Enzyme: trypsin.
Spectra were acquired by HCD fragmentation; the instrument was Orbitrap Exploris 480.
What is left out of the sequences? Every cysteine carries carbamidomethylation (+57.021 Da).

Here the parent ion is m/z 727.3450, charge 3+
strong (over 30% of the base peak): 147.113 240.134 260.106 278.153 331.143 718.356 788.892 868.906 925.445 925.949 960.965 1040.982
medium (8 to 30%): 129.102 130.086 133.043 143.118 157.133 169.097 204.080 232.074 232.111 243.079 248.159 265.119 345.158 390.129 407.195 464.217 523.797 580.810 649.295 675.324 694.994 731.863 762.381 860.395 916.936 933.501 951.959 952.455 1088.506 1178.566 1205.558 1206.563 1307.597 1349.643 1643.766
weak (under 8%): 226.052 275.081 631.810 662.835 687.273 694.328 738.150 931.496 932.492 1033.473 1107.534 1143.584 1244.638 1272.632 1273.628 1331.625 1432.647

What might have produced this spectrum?
VCALCNLSERSQLGQGEMK, 99%

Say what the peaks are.
129.102 [y1-H2O], 130.086 [y1-NH3], 133.043 [imm C(cam)], 147.113 [y1], 204.080 [int. CA-CO], 232.074 [int. CA], 232.111 [a2], 260.106 [b2], 275.081 [int. CN], 278.153 [y2], 331.143 [b3], 345.158 [int. CAL], 407.195 [y3], 464.217 [y4], 631.810 [y11++], 649.295 [y6], 675.324 [y12++], 694.328 [y18+++], 731.863 [y13++], 762.381 [y7], 788.892 [y14++], 860.395 [y15-NH3++], 868.906 [y15++], 916.936 [y16-NH3++], 925.445 [y16++], 925.949 [y16++ M+1], 952.455 [y17-NH3++], 960.965 [y17++], 1040.982 [y18++], 1331.625 [y12-H2O], 1349.643 [y12]